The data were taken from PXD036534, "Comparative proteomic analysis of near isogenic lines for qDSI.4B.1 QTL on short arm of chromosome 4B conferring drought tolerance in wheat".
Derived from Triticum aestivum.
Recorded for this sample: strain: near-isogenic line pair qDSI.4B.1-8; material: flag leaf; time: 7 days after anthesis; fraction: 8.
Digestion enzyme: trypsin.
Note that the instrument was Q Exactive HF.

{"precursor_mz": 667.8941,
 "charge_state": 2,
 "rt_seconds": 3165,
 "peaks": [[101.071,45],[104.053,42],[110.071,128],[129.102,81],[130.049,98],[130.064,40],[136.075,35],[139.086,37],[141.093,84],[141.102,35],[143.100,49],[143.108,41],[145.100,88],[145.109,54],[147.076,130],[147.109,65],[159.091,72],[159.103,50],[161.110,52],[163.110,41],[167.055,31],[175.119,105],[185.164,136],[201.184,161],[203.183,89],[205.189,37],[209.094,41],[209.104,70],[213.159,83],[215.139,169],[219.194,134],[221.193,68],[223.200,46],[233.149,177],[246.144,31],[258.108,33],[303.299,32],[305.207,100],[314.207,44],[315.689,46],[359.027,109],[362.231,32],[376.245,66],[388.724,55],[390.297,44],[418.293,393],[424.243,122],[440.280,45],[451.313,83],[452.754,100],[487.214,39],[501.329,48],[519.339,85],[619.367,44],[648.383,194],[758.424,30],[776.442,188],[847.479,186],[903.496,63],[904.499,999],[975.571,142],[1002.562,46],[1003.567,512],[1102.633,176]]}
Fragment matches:
Imm-Q: 101.071
VL-CO internal: 185.164
VL internal: 213.159
y2-H2O: 215.139
y2: 233.149
EQ internal: 258.108
y3-H2O: 314.207
a1: 390.297
b1: 418.293
b2-H2O: 501.329
b2: 519.339
b3: 648.383
b4-H2O: 758.424
b4: 776.442
b5: 847.479
b6: 904.499
a7: 975.571
b7: 1003.567
b8: 1102.633
Proposed sequence: [+304.2054]-ITEQAGVVLT
Posterior probability: 99%
Modifications: an iTRAQ 8-plex tag on the N-terminus | Theoretical neutral mass: 1333.7760 Da | Mass error: -1.8 ppm | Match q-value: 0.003 | Specificity: one end was not made by the enzyme | Order not fixed by the main ion series: L9-T10